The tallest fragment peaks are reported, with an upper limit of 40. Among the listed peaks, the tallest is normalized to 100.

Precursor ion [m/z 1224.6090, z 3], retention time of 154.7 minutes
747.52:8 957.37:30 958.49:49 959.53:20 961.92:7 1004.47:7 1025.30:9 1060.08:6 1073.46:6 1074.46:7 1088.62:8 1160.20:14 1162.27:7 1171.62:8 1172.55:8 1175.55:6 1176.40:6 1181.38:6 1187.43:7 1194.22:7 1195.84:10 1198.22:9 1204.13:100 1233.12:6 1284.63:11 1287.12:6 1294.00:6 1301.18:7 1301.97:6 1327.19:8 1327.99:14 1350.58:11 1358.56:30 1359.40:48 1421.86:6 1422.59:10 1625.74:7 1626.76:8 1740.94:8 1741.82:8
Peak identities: y17-NH3 2+ or y17-H2O 2+ 958.49 | y8 957.37 | b23 2+ 1358.56 | y11 1284.63 | b10 1350.58 | b17-H2O 2+ 1025.30 | b5 or y6 747.52 | y10 1171.62 | b13 iso1 1626.76 | b13 1625.74 | y12 1421.86
Candidate sequences:
1) [TMT6plex]-ESPFGQQM[Oxidation]SIFGANPTEIAHLVDPLANQVC[Carbamidomethyl]R	0.60

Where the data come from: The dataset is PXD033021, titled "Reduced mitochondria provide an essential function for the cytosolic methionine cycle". Sample source (organism): Paratrimastix pyriformis. Recorded for this sample: material: cells; tmt channels: differential centrifugation subcellular fractions (LOPIT). Digested with trypsin. Tandem mass spectra were obtained on Orbitrap Fusion by means of CID fragmentation. Expect fragment mass errors of up to 0.5 m/z.